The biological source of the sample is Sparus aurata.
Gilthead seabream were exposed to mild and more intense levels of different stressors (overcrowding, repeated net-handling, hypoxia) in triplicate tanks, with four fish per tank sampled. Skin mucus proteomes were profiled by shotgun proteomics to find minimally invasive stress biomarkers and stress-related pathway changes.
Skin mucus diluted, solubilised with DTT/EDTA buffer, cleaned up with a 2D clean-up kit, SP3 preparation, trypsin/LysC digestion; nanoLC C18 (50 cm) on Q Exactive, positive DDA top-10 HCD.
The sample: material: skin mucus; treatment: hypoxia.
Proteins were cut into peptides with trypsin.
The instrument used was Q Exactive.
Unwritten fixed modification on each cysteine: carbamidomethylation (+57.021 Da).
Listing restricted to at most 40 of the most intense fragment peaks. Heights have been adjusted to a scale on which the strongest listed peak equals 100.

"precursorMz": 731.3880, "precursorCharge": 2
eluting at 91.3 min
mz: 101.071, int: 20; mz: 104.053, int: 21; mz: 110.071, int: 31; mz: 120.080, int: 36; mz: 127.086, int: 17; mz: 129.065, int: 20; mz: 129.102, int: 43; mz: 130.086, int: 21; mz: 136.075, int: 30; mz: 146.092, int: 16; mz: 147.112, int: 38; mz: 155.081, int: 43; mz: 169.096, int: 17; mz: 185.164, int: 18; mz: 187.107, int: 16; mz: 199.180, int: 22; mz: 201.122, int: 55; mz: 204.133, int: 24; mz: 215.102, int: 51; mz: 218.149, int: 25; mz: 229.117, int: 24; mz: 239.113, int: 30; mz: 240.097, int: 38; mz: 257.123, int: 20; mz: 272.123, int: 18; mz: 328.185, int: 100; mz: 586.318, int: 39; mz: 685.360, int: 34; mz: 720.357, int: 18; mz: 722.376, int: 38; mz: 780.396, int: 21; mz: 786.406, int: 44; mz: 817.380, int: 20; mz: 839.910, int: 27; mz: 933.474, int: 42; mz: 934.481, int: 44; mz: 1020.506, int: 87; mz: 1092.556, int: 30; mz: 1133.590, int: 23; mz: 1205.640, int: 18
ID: QQLGTTIEMEIAK
Estimated probability: 0.95
Close rivals: -
Elemental formula: C62H108N16O22S
Intensity explained: 36%
Protein's organism: Sparus aurata
Peak annotations:
  201.12 y2-NH3
  934.48 y8
  129.10 y1-H2O
  722.38 p-H2O 2+
  147.11 y1
  240.10 b2-NH3
  239.11 b2-H2O
  1092.56 y10
  218.15 y2
  104.05 immonium M
  130.09 y1-NH3
  101.07 a1
  257.12 b2
  1205.64 y11
  720.36 y6
Probable second peptide in the scan: VDLLSFTGSTHVGK, charge 2, m/z 730.89; its peaks: y2 204.13, b2 215.10, b3 328.19, y7 685.36, y8 786.41, y9 933.47, y10 1020.51, y11 1133.59